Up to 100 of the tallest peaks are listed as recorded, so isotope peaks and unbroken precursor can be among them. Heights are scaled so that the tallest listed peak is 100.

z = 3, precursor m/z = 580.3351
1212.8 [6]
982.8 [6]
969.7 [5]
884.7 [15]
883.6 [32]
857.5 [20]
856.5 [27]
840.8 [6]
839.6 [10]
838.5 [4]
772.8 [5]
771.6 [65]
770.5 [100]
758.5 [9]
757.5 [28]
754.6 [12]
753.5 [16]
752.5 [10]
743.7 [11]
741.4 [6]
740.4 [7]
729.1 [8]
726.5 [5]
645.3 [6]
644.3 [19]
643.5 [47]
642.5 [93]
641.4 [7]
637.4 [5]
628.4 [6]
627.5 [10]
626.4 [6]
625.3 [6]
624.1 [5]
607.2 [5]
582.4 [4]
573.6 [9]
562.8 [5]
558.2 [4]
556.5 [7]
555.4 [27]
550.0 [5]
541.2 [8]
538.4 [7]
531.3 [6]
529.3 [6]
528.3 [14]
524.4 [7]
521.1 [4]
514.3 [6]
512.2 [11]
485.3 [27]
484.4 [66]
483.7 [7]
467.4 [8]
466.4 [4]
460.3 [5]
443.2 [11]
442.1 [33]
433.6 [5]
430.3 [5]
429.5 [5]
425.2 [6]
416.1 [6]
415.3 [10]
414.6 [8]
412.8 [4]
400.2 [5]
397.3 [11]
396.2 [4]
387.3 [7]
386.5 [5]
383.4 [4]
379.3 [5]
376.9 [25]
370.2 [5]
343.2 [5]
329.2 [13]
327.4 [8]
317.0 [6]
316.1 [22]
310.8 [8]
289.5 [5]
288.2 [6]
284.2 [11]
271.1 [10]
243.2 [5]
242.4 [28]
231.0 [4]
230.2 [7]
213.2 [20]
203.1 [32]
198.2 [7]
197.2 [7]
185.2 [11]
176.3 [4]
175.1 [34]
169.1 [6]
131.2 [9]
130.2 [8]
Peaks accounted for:
175.1,y1 or a2
185.2,b2-H2O
203.1,b2
316.1,b3
387.3,y3
397.3,b4-H2O
415.3,b4
442.1,y8^2+
466.4,y4-H2O
467.4,y4-NH3
484.4,y4
528.3,b5
529.3,b5 13C
555.4,y5
556.5,y5 13C
642.5,y6
726.5,b14^2+
740.4,b7-NH3
752.5,y7-H2O
753.5,y7-NH3
757.5,b7
758.5,b7 13C
770.5,y7
856.5,b8
883.6,y8
884.7,y8 13C
969.7,b9
982.8,y9
Ranking:
1. MAIVLDNVIQSAPVIR [0.99]
Molecular formula: C77H135N21O22S | Precursor error: +1.3 ppm | Share of listed intensity explained: 49% | Bonds covered: 12 of 15 | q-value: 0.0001 | From protein: Protein translocase subunit SecD (secD, A0A1S1P3C0) | Species: Methylorubrum extorquens | Residues whose order the peaks leave open: M1-A2, D6-N7, I15-R16

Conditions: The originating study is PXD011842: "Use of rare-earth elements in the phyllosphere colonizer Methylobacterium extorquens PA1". The sample is from Methylorubrum extorquens PA1. The digestion used trypsin. Fragmentation: HCD; instrument: Orbitrap Fusion. Fragments were measured at unit resolution, so match them within 0.5 m/z.